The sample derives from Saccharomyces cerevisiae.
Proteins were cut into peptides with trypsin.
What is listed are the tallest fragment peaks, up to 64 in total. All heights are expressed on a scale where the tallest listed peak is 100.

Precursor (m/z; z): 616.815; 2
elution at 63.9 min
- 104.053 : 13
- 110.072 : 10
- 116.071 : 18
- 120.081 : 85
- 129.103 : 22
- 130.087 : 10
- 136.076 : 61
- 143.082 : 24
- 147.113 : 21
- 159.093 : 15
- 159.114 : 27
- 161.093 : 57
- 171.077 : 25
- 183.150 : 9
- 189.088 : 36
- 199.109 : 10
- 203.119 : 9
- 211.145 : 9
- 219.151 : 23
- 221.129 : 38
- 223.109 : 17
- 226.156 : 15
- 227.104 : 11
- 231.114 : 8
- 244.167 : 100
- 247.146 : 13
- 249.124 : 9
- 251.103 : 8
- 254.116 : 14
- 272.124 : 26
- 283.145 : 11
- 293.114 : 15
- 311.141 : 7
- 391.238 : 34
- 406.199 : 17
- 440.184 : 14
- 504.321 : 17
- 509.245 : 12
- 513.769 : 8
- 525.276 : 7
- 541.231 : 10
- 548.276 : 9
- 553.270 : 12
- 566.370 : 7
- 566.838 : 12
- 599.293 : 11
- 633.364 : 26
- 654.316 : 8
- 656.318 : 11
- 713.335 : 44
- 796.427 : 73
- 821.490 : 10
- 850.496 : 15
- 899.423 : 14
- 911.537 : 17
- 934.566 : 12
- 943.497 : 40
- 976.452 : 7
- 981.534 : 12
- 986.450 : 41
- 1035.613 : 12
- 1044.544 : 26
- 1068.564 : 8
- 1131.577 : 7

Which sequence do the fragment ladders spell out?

A precursor at m/z 616.815 with charge 2+ means a neutral mass of 1231.615 Da.

Take water plus a proton (19.018) as the start and read the y series from the C-terminus:
y1 147.113: +128.095 = K
y2 244.167: +97.054 = P
y3 391.238: +147.071 = F
y4 504.321: +113.083 = L/I
y5 633.364: +129.043 = E
y6 796.427: +163.063 = Y
y7 943.497: +147.070 = F
y8 1044.544: +101.047 = T
y9 1131.577: +87.033 = S
From the last y ion up to MH+: 101.05 = T

The sequence assigned to this spectrum is TSTFYELFPK, and its computed mass is 1231.612 Da. The ladders do not distinguish L from I.

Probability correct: 0.99
Fragment matches: y2 (244.167) | imm. F (120.081) | y6 (796.427) | imm. Y (136.076) | a2 (161.093) | y7 (943.497) | TF-CO internal (221.129) | b2 (189.088) | y3 (391.238) | y5 (633.364) | y8 (1044.544) | b3-H2O (272.124) | b2-H2O (171.077) | y1-H2O (129.103) | y1 (147.113) | YEL internal (406.199) | y4 (504.321) | YE internal (293.114) | y2-H2O (226.156) | FYE internal (440.184) | FYEL internal (553.270) | FY-CO internal (283.145) | TFYE internal (541.231) | y1-NH3 (130.087) | TF internal (249.124) | TF-H2O internal (231.114) | y8-H2O++ (513.769) | y9 (1131.577) | FY internal (311.141)